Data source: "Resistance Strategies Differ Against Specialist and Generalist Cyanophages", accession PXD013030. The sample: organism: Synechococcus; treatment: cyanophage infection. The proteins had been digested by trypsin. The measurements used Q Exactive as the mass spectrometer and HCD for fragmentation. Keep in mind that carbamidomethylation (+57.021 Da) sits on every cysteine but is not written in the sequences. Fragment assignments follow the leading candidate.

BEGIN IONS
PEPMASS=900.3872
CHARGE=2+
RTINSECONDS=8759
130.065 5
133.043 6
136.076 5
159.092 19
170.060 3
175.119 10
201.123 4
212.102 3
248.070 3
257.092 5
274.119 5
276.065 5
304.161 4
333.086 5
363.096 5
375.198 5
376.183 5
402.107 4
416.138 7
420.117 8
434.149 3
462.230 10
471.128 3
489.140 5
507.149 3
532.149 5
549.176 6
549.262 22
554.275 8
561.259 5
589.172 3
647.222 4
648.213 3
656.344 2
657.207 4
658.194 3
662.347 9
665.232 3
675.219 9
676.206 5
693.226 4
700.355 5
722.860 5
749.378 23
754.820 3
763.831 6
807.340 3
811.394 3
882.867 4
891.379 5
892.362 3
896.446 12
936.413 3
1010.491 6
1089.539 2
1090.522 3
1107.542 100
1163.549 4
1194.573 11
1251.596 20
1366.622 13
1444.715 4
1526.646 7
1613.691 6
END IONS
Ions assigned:
1107.542 y10
749.378 y7
549.262 y5
1251.596 y12
159.092 imm W
1366.622 y13
896.446 y8
1194.573 y11
175.119 y1
462.230 y4
675.219 b6-H2O
662.347 y6
420.117 int. SCDG
554.275 y10²⁺
416.138 b3-H2O
1526.646 y14
1613.691 y15
763.831 y14²⁺
549.176 b4
133.043 imm C(cam)
1010.491 y9
276.065 int. CD
274.119 b2
891.379 precursor-H2O²⁺
375.198 y3
333.086 int. CDG
363.096 int. SCD
693.226 b6
304.161 y2
201.123 int. SL
1090.522 y10-NH3
807.340 y15²⁺
665.232 a6
434.149 b3
754.820 y14-H2O²⁺
212.102 int. PN
248.070 int. SC
1089.539 y10-H2O
Likeliest peptide: WSCDGSPNFSLSSAER
Match probability: 99%
Molecular formula: C75H110N22O28S | Intensity explained: 79% | Cleavages seen: 15 of 15 | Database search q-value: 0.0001 | Precursor neutral mass: 1798.760 Da | Stretches of unproven order: none